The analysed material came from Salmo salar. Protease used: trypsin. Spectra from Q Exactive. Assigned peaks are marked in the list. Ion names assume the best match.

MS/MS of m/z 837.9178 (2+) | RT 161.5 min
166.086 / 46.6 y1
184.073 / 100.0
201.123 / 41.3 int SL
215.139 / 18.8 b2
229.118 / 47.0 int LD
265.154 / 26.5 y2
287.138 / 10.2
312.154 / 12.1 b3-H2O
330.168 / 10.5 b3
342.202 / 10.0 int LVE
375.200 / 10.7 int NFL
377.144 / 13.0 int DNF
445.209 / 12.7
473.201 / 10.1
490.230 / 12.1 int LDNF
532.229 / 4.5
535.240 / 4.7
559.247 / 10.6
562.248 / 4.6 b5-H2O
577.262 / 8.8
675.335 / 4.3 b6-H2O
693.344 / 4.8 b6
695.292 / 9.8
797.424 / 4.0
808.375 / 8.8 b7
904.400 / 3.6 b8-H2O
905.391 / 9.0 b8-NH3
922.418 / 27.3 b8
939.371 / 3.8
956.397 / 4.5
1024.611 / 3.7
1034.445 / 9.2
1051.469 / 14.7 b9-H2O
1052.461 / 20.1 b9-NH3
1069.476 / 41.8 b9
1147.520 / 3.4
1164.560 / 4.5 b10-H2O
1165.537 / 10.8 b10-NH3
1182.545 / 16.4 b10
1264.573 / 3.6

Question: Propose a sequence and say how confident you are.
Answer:
1. LTDYSLDNFLVEVF (almost certain)

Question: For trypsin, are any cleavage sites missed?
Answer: No, none.

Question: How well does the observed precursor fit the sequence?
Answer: We calculate m/z 837.9167, so the error is +1.3 ppm.